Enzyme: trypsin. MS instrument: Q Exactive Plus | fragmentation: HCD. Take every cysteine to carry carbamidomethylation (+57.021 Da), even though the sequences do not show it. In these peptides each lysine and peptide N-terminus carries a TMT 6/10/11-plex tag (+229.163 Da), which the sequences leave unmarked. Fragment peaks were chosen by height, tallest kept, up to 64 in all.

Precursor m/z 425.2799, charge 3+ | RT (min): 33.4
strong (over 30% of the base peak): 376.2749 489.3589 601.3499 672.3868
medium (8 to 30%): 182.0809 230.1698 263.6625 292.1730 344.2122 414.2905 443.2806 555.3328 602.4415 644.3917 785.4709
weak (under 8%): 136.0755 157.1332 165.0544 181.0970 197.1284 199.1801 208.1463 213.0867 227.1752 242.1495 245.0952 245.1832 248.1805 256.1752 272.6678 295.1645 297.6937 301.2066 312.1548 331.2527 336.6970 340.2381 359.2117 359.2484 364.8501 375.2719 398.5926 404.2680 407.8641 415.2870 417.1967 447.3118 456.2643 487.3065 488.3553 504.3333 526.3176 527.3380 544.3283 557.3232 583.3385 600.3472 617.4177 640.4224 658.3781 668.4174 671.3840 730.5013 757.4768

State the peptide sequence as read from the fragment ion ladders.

The precursor appears at m/z 425.2799 with charge 3+; its neutral mass is 1272.818 Da.

y-ion series, C-terminus onward, starting at 19.018 (water plus a proton):
y1 376.2749: +357.2571 = K(+229.16)
y2 489.3589: +113.0840 = L/I
y3 602.4415: +113.0826 = L/I
y(n) 730.5013: +128.0598 = possibly Q, or A + G
Gap between the last y ion and the whole peptide (MH+): 543.32 = residues left unassigned

Series: b; read from: N-terminus; start: a proton (1.007):
b1 344.2122: +343.2049 = N with the terminal +229.16
b2 443.2806: +99.0684 = V
b3 544.3283: +101.0477 = T
b4 601.3499: +57.0216 = G
b5 672.3868: +71.0369 = A
b6 785.4709: +113.0841 = L/I
What remains between the final b ion and the whole peptide (MH+, less water)? 470.34 = possibly K(+229.16) + L/I

We match the spectrum to NVTGAILK, calculated mass 1272.817 Da. The masses do not tell L from I, so that choice is not read from the ladders.

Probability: 0.99
Fragment matches:
ion	m/z
int. IL-CO	199.1801
int. IL	227.1752
whole tag	230.1698
int. GAI	242.1495
y2 2+	245.1832
b1	344.2122
y1-NH3	359.2484
y1	376.2749
a2	415.2870
b2	443.2806
y2	489.3589
b3-H2O	526.3176
b3	544.3283
b4-H2O	583.3385
b4	601.3499
y3	602.4415
a5	644.3917
b5	672.3868
y5	730.5013
a6	757.4768
b6	785.4709